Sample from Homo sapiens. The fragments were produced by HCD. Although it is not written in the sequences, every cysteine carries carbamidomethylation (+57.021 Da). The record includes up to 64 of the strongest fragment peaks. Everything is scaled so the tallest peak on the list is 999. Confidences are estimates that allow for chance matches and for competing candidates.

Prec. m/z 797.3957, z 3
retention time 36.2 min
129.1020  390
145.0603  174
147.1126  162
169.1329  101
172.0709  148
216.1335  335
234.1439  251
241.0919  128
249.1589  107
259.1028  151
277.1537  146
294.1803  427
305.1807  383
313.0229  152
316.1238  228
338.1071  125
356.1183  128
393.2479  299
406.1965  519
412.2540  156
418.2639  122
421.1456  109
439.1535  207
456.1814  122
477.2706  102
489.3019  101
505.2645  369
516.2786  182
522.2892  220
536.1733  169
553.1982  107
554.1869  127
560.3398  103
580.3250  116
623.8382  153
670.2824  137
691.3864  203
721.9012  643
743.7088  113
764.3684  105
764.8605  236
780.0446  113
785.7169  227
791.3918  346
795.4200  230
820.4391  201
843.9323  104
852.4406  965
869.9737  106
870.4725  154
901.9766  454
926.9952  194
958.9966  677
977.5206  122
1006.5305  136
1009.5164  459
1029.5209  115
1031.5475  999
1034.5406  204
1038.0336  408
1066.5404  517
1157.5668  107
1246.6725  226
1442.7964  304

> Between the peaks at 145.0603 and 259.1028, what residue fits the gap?
Difference 114.0425, in line with asparagine (N) (residue mass 114.0429).

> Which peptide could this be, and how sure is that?
SGNGGTNVNM(ox)PVSKPTSWAAIASK (prob. 99%)

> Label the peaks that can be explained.
* 129.1020 = y_1-H2O
* 145.0603 = b_2
* 147.1126 = y_1
* 172.0709 = int(GN)
* 216.1335 = y_2-H2O
* 234.1439 = y_2
* 241.0919 = b_3-H2O
* 259.1028 = b_3
* 305.1807 = y_3
* 316.1238 = b_4
* 356.1183 = b_5-NH3
* 412.2540 = int(PVSK)
* 418.2639 = y_4
* 456.1814 = b_6-H2O
* 489.3019 = y_5
* 516.2786 = y_10++
* 560.3398 = y_6
* 580.3250 = y_11++
* 623.8382 = y_12++
* 670.2824 = b_8-NH3
* 721.9012 = y_14++
* 791.3918 = precursor-H2O+++
* 795.4200 = y_15++
* 820.4391 = y_16-CH4SO++
* 843.9323 = y_16-NH3++
* 852.4406 = y_16++
* 869.9737 = y_17-CH4SO++
* 870.4725 = y_17-CH4SO++ iso1
* 901.9766 = y_17++
* 926.9952 = y_18-CH4SO++
* 958.9966 = y_18++
* 977.5206 = y_19-CH4SO++
* 1009.5164 = y_19++
* 1029.5209 = y_20-NH3++
* 1031.5475 = y_10
* 1034.5406 = y_21-CH4SO++
* 1038.0336 = y_20++
* 1066.5404 = y_21++
* 1246.6725 = y_12
* 1442.7964 = y_14